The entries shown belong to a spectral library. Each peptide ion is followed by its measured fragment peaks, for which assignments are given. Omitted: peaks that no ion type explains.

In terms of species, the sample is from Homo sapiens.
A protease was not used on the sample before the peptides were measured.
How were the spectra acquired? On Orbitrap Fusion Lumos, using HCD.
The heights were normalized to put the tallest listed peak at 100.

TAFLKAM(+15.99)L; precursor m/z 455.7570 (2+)
[120.081, 43] immonium F
[132.102, 22] y1
[145.097, 100] a2
[173.092, 50] b2
[233.165, 11] internal FL-CO
[242.186, 5] internal LK
[261.160, 5] internal FL
[350.174, 5] y3
[389.255, 6] internal FLK
[414.271, 10] y4-CH4SO
[460.292, 21] internal AFLK
[478.269, 38] y4
[527.355, 7] y5-CH4SO
[543.330, 6] b5-H2O
[591.354, 36] y5
[674.424, 13] y6-CH4SO
[738.422, 60] y6
[809.459, 7] y7
ID confidence: 0.99

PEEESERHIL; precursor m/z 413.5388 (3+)
[110.071, 100] immonium H
[132.102, 92] y1
[199.108, 61] a2
[227.103, 46] b2
[429.185, 33] b7 2+
[497.715, 64] b8 2+
[754.420, 27] y6
[857.364, 47] b7
[883.462, 33] y7
[994.423, 19] b8
ID confidence: 0.99

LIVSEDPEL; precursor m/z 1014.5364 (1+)
[132.102, 4] y1
[169.097, 6] internal VS-H2O
[187.108, 18] internal VS
[199.108, 10] internal PE-CO
[199.180, 46] a2
[213.087, 8] internal DP
[217.081, 5] internal SE
[227.102, 47] internal PE
[227.175, 72] b2
[243.134, 19] y2-H2O
[245.077, 9] internal ED
[326.244, 19] b3
[332.109, 22] internal SED
[340.187, 12] y3-H2O
[342.130, 18] internal EDP
[358.197, 100] y3
[413.276, 9] b4
[431.176, 36] internal VSED
[473.225, 15] y4
[788.370, 7] y7
ID confidence: 0.99